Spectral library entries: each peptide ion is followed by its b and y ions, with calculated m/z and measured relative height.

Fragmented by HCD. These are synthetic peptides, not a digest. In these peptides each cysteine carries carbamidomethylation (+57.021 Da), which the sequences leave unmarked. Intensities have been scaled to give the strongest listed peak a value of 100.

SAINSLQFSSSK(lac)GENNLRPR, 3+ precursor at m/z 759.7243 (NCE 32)
159.076|32 = b(2)
175.119|100 = y(1)
272.160|27 = b(3)
385.225|1 = y(6)++
386.203|8 = b(4)
473.235|14 = b(5)
478.257|1 = y(8)++
586.320|1 = b(6)
621.831|6 = y(10)++
655.400|1 = y(5)
665.347|3 = y(11)++
708.863|26 = y(12)++
714.378|1 = b(7)
782.397|42 = y(13)++
846.427|100 = y(14)++
902.969|37 = y(15)++
946.485|21 = y(16)++
1003.500|93 = b(18)++
1003.506|93 = y(17)++
1052.027|2 = b(19)++
1060.048|39 = y(18)++
1095.567|3 = y(19)++
1155.623|2 = y(9)
1416.719|7 = y(12)

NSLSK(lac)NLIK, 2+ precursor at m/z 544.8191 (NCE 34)
147.113|100 = y(1)
202.082|41 = b(2)
244.166|17 = y(4)++
260.197|34 = y(2)
315.166|28 = b(3)
373.281|8 = y(3)
402.198|23 = b(4)
487.324|12 = y(4)
687.440|18 = y(5)
774.472|88 = y(6)
887.556|40 = y(7)
974.588|11 = y(8)

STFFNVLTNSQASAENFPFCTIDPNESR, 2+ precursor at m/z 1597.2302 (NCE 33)
175.119|6 = y(1)
189.087|1 = b(2)
262.151|11 = y(2)
336.155|3 = b(3)
391.194|4 = y(3)
597.267|2 = b(5)
602.289|100 = y(5)
696.335|9 = b(6)
717.316|13 = y(6)
809.419|3 = b(7)
830.400|2 = y(7)
931.448|5 = y(8)
1091.479|7 = y(9)
1335.600|34 = y(11)
1482.668|6 = y(12)
1596.711|8 = y(13)
1796.791|3 = y(15)
1883.823|3 = y(16)

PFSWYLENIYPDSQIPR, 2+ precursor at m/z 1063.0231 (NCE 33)
175.119|53 = y(1)
245.128|45 = b(2)
272.172|50 = y(2)
332.160|80 = b(3)
385.256|17 = y(3)
518.240|11 = b(4)
600.346|97 = y(5)
681.303|26 = b(5)
812.426|95 = y(7)
975.489|100 = y(8)
1088.573|39 = y(9)
1202.616|55 = y(10)
1331.659|65 = y(11)
1444.743|57 = y(12)
1607.806|34 = y(13)

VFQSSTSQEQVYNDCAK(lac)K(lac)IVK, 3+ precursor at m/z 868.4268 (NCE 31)
147.113|100 = y(1)
246.181|73 = y(2)
247.144|49 = b(2)
359.265|32 = y(3)
375.203|49 = b(3)
415.771|3 = y(6)++
462.235|18 = b(4)
549.267|1 = b(5)
559.381|50 = y(4)
650.314|1 = b(6)
737.346|7 = b(7)
741.387|2 = y(11)++
759.497|39 = y(5)
830.535|42 = y(6)
865.405|12 = b(8)
994.448|18 = b(9)
1022.949|18 = b(17)++
1122.506|31 = b(10)
1123.008|3 = b(18)++
1221.575|21 = b(11)

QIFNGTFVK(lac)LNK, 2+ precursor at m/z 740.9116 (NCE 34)
147.113|34 = y(1)
242.150|68 = b(2)
261.156|79 = y(2)
374.240|62 = y(3)
389.218|11 = b(3)
560.283|3 = b(5)
574.356|100 = y(4)
673.424|41 = y(5)
820.493|53 = y(6)
907.467|9 = b(8)
921.540|25 = y(7)
978.562|60 = y(8)
1092.605|51 = y(9)
1239.673|74 = y(10)

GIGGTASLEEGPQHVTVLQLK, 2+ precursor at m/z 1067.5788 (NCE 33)
147.113|100 = y(1)
171.113|16 = b(2)
228.134|49 = b(3)
260.197|18 = y(2)
285.156|23 = b(4)
457.241|35 = b(6)
544.273|31 = b(7)
786.399|16 = b(9)
972.463|40 = b(11)

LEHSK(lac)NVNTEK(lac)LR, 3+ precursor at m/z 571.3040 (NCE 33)
175.119|70 = y(1)
243.134|7 = b(2)
244.663|3 = y(3)++
288.203|26 = y(2)
334.174|7 = b(5)++
359.708|7 = y(5)++
380.193|23 = b(3)
391.196|32 = b(6)++
440.730|13 = b(7)++
467.225|11 = b(4)
488.319|73 = y(3)
497.751|2 = b(8)++
548.275|3 = b(9)++
617.362|67 = y(4)
667.341|34 = b(5)
718.409|96 = y(5)
781.384|83 = b(6)
832.452|100 = y(6)
880.452|26 = b(7)
931.521|7 = y(7)
994.495|16 = b(8)
1224.585|3 = b(10)

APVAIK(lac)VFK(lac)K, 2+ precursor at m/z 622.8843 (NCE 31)
147.113|96 = y(1)
169.097|84 = b(2)
268.166|61 = b(3)
339.203|36 = b(4)
347.229|41 = y(2)
376.239|2 = b(7)++
397.245|1 = y(5)++
452.287|26 = b(5)
453.787|4 = y(6)++
489.305|100 = y(7)++
494.297|39 = y(3)
538.839|5 = y(8)++
549.832|1 = b(9)++
587.366|77 = y(9)++
593.366|38 = y(4)
652.403|4 = b(6)
793.482|39 = y(5)
898.540|3 = b(8)
906.566|36 = y(6)
977.603|87 = y(7)
1076.671|36 = y(8)